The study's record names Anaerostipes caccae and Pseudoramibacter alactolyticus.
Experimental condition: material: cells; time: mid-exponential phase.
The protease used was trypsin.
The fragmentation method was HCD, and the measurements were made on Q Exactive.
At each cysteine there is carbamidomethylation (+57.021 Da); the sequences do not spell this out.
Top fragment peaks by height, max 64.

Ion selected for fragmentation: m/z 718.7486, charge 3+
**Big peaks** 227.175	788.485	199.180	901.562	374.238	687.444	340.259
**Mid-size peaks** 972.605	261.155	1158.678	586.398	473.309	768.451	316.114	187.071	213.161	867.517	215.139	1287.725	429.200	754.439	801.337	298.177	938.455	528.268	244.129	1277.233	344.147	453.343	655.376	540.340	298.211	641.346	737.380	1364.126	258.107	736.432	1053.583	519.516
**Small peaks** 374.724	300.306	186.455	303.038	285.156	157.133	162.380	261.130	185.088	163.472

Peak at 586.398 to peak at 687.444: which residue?
Gap: 101.046 | Match: threonine (T) | Residue mass: 101.048

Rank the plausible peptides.
1. LLIIAEDVEGEALTTLVLNK 0.99

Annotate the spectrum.
187.071 -> int(EG), 199.180 -> a2, 213.161 -> int(LV), 215.139 -> int(LT), 227.175 -> b2, 244.129 -> y2-NH3, 258.107 -> int(GEA), 261.155 -> y2, 298.211 -> int(IIA), 316.114 -> int(AED), 340.259 -> b3, 344.147 -> int(EDV), 374.238 -> y3, 429.200 -> int(IAED), 453.343 -> b4, 473.309 -> y4, 586.398 -> y5, 687.444 -> y6, 768.451 -> b7, 788.485 -> y7, 867.517 -> b8, 901.562 -> y8, 972.605 -> y9, 1053.583 -> b10, 1158.678 -> y11, 1287.725 -> y12

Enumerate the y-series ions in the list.
y2, y3, y4, y5, y6, y7, y8, y9, y11 and y12.

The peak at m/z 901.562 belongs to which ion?
That's y8 at m/z 901.562, in other words the last 8 residues (LTTLVLNK), charge 1+.